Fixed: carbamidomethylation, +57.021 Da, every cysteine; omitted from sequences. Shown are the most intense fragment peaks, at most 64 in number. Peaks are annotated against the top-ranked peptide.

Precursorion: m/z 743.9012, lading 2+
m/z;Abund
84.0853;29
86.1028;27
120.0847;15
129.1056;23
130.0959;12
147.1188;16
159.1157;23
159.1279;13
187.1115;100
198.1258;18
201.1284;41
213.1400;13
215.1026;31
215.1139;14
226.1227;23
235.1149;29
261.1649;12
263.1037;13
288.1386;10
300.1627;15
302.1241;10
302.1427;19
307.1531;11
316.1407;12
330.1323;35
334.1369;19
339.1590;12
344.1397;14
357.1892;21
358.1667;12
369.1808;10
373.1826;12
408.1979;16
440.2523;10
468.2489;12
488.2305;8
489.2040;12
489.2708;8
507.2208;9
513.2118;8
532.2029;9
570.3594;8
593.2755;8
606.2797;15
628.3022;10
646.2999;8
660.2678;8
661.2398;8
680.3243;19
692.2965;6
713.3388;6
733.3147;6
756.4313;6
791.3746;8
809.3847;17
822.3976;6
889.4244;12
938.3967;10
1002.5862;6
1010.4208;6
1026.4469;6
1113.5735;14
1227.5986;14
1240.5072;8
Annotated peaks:
mz,ion
129.1056,y1-H2O+
147.1188,y1+
357.1892,y6-H2O++
468.2489,b4-NH3+
489.2708,y4+
756.4313,b7+
1002.5862,y9+
1113.5735,b10+
1227.5986,b11+
Best match: KLENLSAEIDNIK
Conf.: highly likely
Could also be: none close
Modifications: none
Precursor error: -10.8 ppm
Explained intensity: 12%
Bonds covered: 6 of 12
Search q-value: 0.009
Order not fixed by the main ion series: K1-N4, L5-A7, E8-I9

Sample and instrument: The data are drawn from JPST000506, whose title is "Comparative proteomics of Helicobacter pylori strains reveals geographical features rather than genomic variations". Recorded for this sample: organism: Helicobacter pylori. Digestion enzyme: trypsin.